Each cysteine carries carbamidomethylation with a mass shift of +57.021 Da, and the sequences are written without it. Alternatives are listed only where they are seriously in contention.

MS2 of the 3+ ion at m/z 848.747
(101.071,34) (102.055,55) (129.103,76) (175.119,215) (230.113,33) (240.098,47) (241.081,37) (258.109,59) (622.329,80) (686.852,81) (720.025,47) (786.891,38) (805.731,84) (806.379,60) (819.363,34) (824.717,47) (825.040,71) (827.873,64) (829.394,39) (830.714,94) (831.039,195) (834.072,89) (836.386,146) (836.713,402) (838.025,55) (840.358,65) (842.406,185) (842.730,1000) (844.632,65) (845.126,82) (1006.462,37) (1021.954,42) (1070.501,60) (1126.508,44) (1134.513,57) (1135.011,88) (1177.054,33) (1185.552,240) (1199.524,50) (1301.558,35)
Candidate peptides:
1. EQEQATREAEEAQREQEQAKR | 90%
Mods: none
Theoretical neutral mass: 2543.1960 Da
Share of listed intensity explained: 54%
Measured neutral mass: 2543.219 Da
Order taken from the database: Q4-E8, A9-E10, A12-E17, Q18-K20
Fragment ions: y1 at 175.119, y10²⁺ at 622.329, y11²⁺ at 686.852, y13²⁺ at 786.891, y18³⁺ at 720.025, y20³⁺ at 805.731, b2 at 258.109, b11 at 1301.558, b17²⁺ at 1021.954, b20²⁺ at 1185.552, y14-H2O²⁺ at 842.406, b2-H2O at 240.098, b2-NH3 at 241.081, a1 at 102.055, a2 at 230.113, precursor-H2O³⁺ at 842.730, Q immonium at 101.071

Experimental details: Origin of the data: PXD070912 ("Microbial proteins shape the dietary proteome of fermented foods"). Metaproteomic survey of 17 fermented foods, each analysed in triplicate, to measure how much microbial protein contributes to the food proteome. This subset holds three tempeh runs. Conditions of this sample: material: tempeh; extract: SDS lysate, S-Trap tryptic peptides. The enzyme used for digestion was trypsin. Acquisition details: instrument Orbitrap Exploris 480, fragmentation HCD.